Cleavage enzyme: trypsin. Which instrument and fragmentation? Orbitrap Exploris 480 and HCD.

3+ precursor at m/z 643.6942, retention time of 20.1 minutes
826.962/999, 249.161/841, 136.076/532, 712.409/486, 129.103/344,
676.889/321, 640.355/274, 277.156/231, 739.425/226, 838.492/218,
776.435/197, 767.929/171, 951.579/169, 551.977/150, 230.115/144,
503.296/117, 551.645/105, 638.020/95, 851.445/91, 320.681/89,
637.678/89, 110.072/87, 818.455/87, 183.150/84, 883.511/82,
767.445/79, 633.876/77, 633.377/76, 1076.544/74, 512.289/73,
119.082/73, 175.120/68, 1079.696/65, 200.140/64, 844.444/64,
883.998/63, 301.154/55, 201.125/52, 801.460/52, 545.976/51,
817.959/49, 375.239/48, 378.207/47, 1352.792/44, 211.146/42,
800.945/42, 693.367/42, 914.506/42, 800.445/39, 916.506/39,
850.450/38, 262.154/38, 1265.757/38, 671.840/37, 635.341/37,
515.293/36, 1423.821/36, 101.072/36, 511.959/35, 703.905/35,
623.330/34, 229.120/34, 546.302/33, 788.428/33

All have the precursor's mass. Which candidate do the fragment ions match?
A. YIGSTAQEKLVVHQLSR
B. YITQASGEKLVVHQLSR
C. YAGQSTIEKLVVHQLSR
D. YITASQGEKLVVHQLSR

B
b and y ions matched to peaks: 12 for A, 18 for B, 10 for C and 16 for D.

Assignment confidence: secure
Peak annotations: [(101.072, "immonium Q"), (110.072, "immonium H"), (136.076, "immonium Y"), (175.120, "y1"), (201.125, "int LS"), (230.115, "int TQ"), (249.161, "a2"), (262.154, "y2"), (277.156, "b2"), (301.154, "int TQA"), (320.681, "y5(2+)"), (375.239, "y3"), (378.207, "b3"), (503.296, "y4"), (551.645, "y15(3+)"), (551.977, "y15(3+) isotope"), (623.330, "y5-NH3"), (633.377, "y11(2+)"), (633.876, "y11(2+) isotope"), (638.020, "precursor-NH3(3+)"), (640.355, "y5"), (676.889, "y12(2+)"), (712.409, "y13(2+)"), (739.425, "y6"), (767.929, "y14-NH3(2+)"), (776.435, "y14(2+)"), (817.959, "y15-H2O(2+)"), (818.455, "y15-NH3(2+)"), (826.962, "y15(2+)"), (838.492, "y7"), (883.511, "y16(2+)"), (951.579, "y8"), (1423.821, "y13")]